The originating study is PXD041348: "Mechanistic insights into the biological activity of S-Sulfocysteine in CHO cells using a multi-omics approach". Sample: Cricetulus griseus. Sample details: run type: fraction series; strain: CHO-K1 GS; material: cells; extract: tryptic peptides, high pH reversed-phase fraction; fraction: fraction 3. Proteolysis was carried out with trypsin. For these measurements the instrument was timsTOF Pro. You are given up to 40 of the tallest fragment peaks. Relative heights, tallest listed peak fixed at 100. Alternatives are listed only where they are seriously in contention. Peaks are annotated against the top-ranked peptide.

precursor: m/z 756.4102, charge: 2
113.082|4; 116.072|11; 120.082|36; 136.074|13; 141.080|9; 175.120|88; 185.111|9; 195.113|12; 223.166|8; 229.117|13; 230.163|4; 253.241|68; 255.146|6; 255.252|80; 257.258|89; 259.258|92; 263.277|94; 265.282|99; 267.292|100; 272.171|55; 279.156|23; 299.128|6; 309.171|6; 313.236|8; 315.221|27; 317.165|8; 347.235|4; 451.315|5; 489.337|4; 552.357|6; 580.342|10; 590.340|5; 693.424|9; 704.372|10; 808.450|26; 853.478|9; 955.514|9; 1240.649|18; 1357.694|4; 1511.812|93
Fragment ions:
120.082	Imm-F
175.120	y(1)
255.146	y(2)-NH3
272.171	y(2)
279.156	y(5)++
580.342	b(3)
693.424	b(4)
704.372	y(6)
808.450	b(5)
955.514	b(6)
1240.649	b(9)
1511.812	parent
Best match: [TMTpro]-FGALDFLGDPR
Reliability: 99%
PTMs: a TMTpro tag on the N-terminus
Theoretical neutral mass: 1510.8105 Da
Bonds covered: 6 of 10
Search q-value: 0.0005
Order not fixed by the main ion series: F1-A3, L7-D9